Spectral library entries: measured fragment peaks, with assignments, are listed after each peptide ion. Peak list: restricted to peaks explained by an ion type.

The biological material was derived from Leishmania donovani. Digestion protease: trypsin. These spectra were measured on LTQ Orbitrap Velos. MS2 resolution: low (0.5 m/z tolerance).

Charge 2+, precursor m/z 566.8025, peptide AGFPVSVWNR
276.1 <216> = b3
289.2 <134> = y2
429.3 <339> = y7++
472.3 <197> = b5
475.2 <442> = y3
574.4 <275> = y4
658.4 <150> = b7
661.4 <712> = y5
760.5 <151> = y6
857.5 <999> = y7
Reliability: very high

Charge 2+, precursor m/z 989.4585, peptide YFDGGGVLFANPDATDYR
338.2 <148> = y2
554.4 <37> = y4
625.3 <124> = y5
678.4 <77> = b7-H2O
696.3 <138> = b7
781.4 <47> = a8
791.4 <128> = b8-H2O
809.4 <132> = b8
819.4 <54> = y7-H2O
837.4 <999> = y7
928.5 <37> = a9
938.4 <97> = b9-H2O
951.4 <552> = y8
956.6 <153> = b9
1009.6 <59> = b10-H2O
1022.5 <679> = y9
1027.6 <111> = b10
1113.6 <40> = a11
1124.6 <118> = b11-NH3
1141.7 <220> = b11
1169.6 <681> = y10
1282.6 <662> = y11
1381.7 <45> = y12
1438.7 <71> = y13
1552.7 <43> = y15
1785.8 <57> = b17-H2O
Reliability: very high

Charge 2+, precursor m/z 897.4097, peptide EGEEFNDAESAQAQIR
416.2 <374> = y3
469.3 <229> = y4-H2O
487.3 <500> = y4
615.4 <405> = y5
686.4 <573> = y6
773.4 <999> = y7
902.5 <549> = y8
973.5 <240> = y9
1088.6 <572> = y10
1202.6 <668> = y11
1360.5 <398> = b13-H2O
1478.8 <302> = y13
Reliability: very high

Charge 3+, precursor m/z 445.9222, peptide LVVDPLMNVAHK
147.1 <73> = y1
185.1 <999> = a2
213.1 <497> = b2
214.0 <583> = b4++
312.1 <70> = b3
355.3 <49> = y3
455.3 <213> = y8++
562.4 <927> = y10++
568.4 <79> = y5
699.3 <40> = y6
Reliability: very high

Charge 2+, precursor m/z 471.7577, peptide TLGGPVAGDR
157.0 <35> = y1-H2O
175.1 <51> = y1
187.2 <448> = a2
215.0 <286> = b2
254.2 <34> = b3-H2O
329.2 <39> = b4
347.1 <95> = y3
418.2 <107> = y4
426.2 <43> = b5
525.3 <30> = b6
614.3 <133> = y6
671.4 <111> = y7
711.4 <33> = y8-NH3
728.3 <999> = y8
768.4 <31> = b9
Reliability: very high